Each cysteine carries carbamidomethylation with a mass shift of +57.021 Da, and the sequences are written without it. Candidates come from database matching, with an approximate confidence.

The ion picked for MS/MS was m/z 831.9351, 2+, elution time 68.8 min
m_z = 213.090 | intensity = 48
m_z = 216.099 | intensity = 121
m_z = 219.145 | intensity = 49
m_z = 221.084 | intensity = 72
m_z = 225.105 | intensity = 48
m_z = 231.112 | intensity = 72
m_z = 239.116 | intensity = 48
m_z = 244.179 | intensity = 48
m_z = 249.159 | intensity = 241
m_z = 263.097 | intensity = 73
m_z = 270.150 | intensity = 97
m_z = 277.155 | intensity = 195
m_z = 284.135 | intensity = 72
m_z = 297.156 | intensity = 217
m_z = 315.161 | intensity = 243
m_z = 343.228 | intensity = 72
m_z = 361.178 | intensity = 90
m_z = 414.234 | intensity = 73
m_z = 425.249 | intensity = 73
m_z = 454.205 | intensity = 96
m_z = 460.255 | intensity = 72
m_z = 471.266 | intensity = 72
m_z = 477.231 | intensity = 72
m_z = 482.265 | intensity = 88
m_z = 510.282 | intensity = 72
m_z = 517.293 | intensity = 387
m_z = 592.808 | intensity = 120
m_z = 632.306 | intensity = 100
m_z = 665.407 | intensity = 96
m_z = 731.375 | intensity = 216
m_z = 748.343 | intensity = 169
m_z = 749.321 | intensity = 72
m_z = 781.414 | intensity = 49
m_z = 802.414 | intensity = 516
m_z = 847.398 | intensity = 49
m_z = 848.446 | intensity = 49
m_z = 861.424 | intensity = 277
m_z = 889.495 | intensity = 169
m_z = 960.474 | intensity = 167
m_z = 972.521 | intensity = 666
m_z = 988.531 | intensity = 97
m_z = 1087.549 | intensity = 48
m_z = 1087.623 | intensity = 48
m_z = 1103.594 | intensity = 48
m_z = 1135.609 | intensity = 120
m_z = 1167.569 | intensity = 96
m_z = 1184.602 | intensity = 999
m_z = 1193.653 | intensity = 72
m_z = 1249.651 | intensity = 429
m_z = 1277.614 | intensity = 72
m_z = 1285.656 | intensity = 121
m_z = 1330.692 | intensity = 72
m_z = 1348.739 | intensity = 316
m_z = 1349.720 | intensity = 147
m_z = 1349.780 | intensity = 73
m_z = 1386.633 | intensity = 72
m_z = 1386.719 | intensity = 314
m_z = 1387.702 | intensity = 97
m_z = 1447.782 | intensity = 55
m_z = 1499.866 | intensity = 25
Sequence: YITTPDGIAVDWVGR
Posterior probability: 0.90
Lower-ranked matches: none
Modifications: none | Error: +8.6 ppm | Matched intensity: 51% | Bonds covered: 10 of 14 | Observed mass: 1661.856 Da
Fragment assignments:
249.159	a2
277.155	b2
517.293	y4
592.808	y11++
632.306	y5
731.375	y6
748.343	b7
802.414	y7
861.424	b8
972.521	y9
1087.549	y10
1167.569	y11-NH3
1184.602	y11
1285.656	y12
1386.719	y13

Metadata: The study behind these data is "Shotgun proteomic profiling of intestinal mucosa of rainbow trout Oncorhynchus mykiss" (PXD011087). organism=Oncorhynchus mykiss. Digestion: trypsin. Instrument = TripleTOF 5600.